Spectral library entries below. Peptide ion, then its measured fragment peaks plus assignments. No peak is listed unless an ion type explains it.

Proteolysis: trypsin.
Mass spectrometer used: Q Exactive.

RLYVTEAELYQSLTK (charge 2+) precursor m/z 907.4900
129.103;67 <y1-H2O+>
130.086;34 <y1-NH3+>
136.076;81 <Imm-Y>
147.113;71 <y1+>
230.150;31 <y2-H2O+>
248.161;100 <y2+>
361.245;35 <y3+>
448.277;37 <y4+>
962.494;65 <b8+>
1075.579;88 <b9+>
1238.640;39 <b10+>
1366.697;18 <b11+>
1453.728;14 <b12+>
1566.817;13 <b13+>
1567.813;18 <b13+ iso1>
Certainty: 0.99

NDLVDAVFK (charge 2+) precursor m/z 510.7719
72.082;26 <Imm-V>
84.082;10 <Imm-K-NH3>
86.097;100 <Imm-L/I>
87.056;20 <a1+>
88.040;21 <Imm-D>
120.081;23 <Imm-F>
129.103;18 <y1-H2O+>
130.086;9 <y1-NH3+>
147.113;17 <y1+>
202.082;12 <a2+>
230.077;28 <b2+>
286.140;15 <VDA internal>
294.181;30 <y2+>
343.161;10 <b3+>
399.224;3 <LVDA internal>
464.288;9 <y4+>
579.314;14 <y5+>
678.383;15 <y6+>
791.467;9 <y7+>
Certainty: 0.99

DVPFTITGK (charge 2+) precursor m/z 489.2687
70.066;98 <Imm-P>
72.082;58 <Imm-V>
84.081;20 <Imm-K-NH3>
86.097;78 <Imm-L/I>
120.081;35 <Imm-F>
129.102;26 <y1-H2O+>
130.086;13 <y1-NH3+>
147.113;26 <y1+>
187.108;100 <a2+>
204.134;21 <y2+>
215.103;9 <b2+>
217.134;30 <PF-CO internal>
245.128;14 <PF internal>
305.182;25 <y3+>
328.166;8 <PFT-H2O internal>
346.176;13 <PFT internal>
382.221;9 <y7++>
418.266;7 <y4+>
519.314;30 <y5+>
666.382;24 <y6+>
763.435;23 <y7+>
Certainty: 0.99

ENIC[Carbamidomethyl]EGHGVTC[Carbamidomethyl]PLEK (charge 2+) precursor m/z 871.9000
129.102;37 <y1-H2O+>
130.086;34 <y1-NH3+>
133.043;34 <Imm-C(cam)>
147.113;52 <y1+>
183.149;12 <PL-CO internal>
211.144;35 <PL internal>
226.082;41 <b2-H2O+>
244.093;100 <b2+>
258.145;53 <y2-H2O+>
276.155;43 <y2+>
339.167;11 <b3-H2O+>
340.186;13 <PLE internal>
357.177;16 <b3+>
486.292;91 <y4+>
646.321;16 <y5+>
747.371;33 <y6+>
897.352;10 <b8+>
903.460;52 <y8+>
996.419;14 <b9+>
1040.522;14 <y9+>
1097.539;36 <y10+>
1226.586;14 <y11+>
1257.497;13 <b11+>
1386.608;15 <y12+>
Certainty: 0.99